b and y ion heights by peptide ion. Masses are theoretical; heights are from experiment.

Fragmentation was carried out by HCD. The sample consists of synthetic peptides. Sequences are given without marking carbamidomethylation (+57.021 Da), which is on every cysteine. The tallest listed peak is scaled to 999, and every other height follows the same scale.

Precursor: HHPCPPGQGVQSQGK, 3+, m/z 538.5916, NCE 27
[541.783,999] y11^2+
[532.208,719] b4
[703.373,559] y7
[275.125,470] b2
[484.711,370] b9^2+
[315.134,260] b5^2+
[547.283,260] y5
[985.506,240] y10
[456.201,190] b8^2+
[419.225,180] y4
[888.453,180] y9
[392.171,160] b7^2+
[783.336,150] b7
[493.257,140] y10^2+
[646.352,120] y6
[266.608,90] b4^2+
[629.261,90] b5
[670.325,90] y13^2+
[831.432,80] y8
[363.661,70] b6^2+
[1082.559,70] y11
[204.134,60] y2
[274.145,50] y5^2+
[416.220,50] y8^2+
[534.246,40] b10^2+
[911.394,40] b8
[372.178,30] b3

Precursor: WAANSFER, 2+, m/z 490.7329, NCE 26
[723.342,999] y6
[794.379,639] y7
[258.124,300] b2
[652.305,270] y5
[538.262,90] y4
[175.119,70] y1
[329.161,70] b3
[451.230,60] y3
[304.162,40] y2

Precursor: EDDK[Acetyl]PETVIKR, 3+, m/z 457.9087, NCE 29
[421.758,999] y7^2+
[616.414,240] y5
[416.298,130] y3
[842.509,130] y7
[745.457,110] y6
[506.811,90] y8^2+
[515.366,80] y4
[175.119,60] y1
[308.711,50] y5^2+
[303.214,40] y2
[373.232,30] y6^2+
[564.325,30] y9^2+
[258.187,20] y4^2+
[621.838,20] y10^2+
[208.653,10] y3^2+
[245.077,10] b2

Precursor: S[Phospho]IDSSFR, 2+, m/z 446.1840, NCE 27
[611.278,999] y5
[496.251,380] y4
[409.219,90] y3
[724.362,70] y6
[175.119,30] y1
[322.187,30] y2
[281.090,10] b2

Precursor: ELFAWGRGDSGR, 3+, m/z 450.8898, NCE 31
[481.234,999] y9^2+
[554.768,999] y10^2+
[445.715,949] y8^2+
[352.675,500] y7^2+
[319.172,270] y3
[243.134,90] b2
[175.119,60] y1
[491.221,60] y5
[611.310,60] y11^2+
[324.165,20] y6^2+

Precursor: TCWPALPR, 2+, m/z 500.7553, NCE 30
[553.346,999] y5
[739.425,539] y6
[262.086,440] b2
[272.172,50] y2
[456.293,50] y4
[277.176,40] y5^2+
[370.216,30] y6^2+
[448.165,30] b3
[175.119,20] y1
[899.456,10] y7

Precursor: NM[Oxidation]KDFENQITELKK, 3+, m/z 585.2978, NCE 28
[618.382,999] y5
[731.466,500] y6
[448.184,210] b7^2+
[781.319,210] b6
[512.214,190] b8^2+
[682.856,190] y11^2+
[1023.420,170] b8
[895.361,120] b7
[147.113,110] y1
[517.334,110] y4
[275.208,100] y2
[388.292,100] y3
[487.287,80] y8^2+
[859.525,80] y7
[390.181,70] b3
[652.276,70] b5
[309.695,50] y5^2+
[391.163,50] b6^2+
[505.208,50] b4
[625.343,50] y10^2+
[820.422,50] y13^2+
[973.568,50] y8
[366.237,40] y6^2+
[430.266,30] y7^2+
[568.756,30] b9^2+
[746.904,30] y12^2+
[551.809,20] y9^2+
[619.280,20] b10^2+

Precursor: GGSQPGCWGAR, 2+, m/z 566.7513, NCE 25
[803.362,999] y7
[402.185,140] y7^2+
[330.141,120] b4
[706.309,60] y6
[202.082,40] b3
[303.178,40] y3
[466.214,40] y8^2+
[489.257,40] y4
[115.050,30] b2
[175.119,20] y1
[931.420,20] y8
[649.287,10] y5

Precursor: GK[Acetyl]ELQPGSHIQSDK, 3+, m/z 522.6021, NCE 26
[484.743,999] y9^2+
[669.836,979] y12^2+
[968.480,729] y9
[228.134,649] b2
[357.177,280] b3
[605.315,260] y11^2+
[548.773,90] y10^2+
[470.261,70] b4
[147.113,40] y1
[349.172,40] y3
[477.230,40] y4
[590.314,40] y5
[598.320,40] b5
[871.427,40] y8
[436.217,30] y8^2+
[727.373,30] y6
[814.405,20] y7
[262.140,10] y2
[364.190,10] y6^2+
[407.706,10] y7^2+
[1096.538,10] y10

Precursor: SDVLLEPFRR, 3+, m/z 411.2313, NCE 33
[465.780,999] y7^2+
[515.314,769] y8^2+
[288.174,699] y4^2+
[409.238,619] y6^2+
[175.119,370] y1
[203.066,310] b2
[575.341,280] y4
[572.827,200] y9^2+
[352.696,160] y5^2+
[302.135,90] b3
[817.468,80] y6
[704.384,70] y5
[415.219,20] b4
[478.288,20] y3
[930.552,10] y7